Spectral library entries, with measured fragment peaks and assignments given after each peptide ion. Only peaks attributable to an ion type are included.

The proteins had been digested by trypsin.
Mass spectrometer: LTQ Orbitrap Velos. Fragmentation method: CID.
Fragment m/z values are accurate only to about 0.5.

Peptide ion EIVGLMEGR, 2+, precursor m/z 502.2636
(175.0,20) y1
(215.1,91) a2 or y2-NH3
(225.1,25) b2-H2O
(232.1,65) y2
(243.1,75) b2
(324.2,89) b3-H2O
(342.2,39) b3
(361.2,197) y3
(381.2,862) y7 2+ or b4-H2O
(399.2,17) b4
(474.3,29) y4-H2O
(484.3,96) a5
(492.2,1000) y4
(512.3,39) b5
(605.3,111) y5
(625.4,108) b6-H2O
(643.4,29) b6
(644.5,16) b6 isotope
(662.4,486) y6
(663.4,25) y6 isotope
(754.3,32) b7-H2O
(761.4,332) y7
(762.5,17) y7 isotope
(772.4,20) b7
Match probability: 99%

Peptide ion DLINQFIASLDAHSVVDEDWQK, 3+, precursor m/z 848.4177
(342.2,21) b3
(584.4,29) b5
(657.6,47) y11 2+
(705.4,33) y5
(731.4,40) b6
(771.6,46) y13 2+
(772.7,198) y20 3+
(813.1,42) b15 2+
(815.1,174) y14 2+
(820.4,32) y6
(821.5,18) y6 isotope
(827.5,37) b7-NH3
(828.6,15) b7-NH3 isotope
(907.2,317) y16 2+
(915.5,23) b8
(919.5,108) y7
(920.6,57) y7 isotope
(980.8,492) y17 2+
(1044.8,220) y18 2+
(1101.8,1000) y19 2+
(1105.6,33) y9
(1106.6,22) y9 isotope
(1158.4,335) y20 2+
Match probability: 99%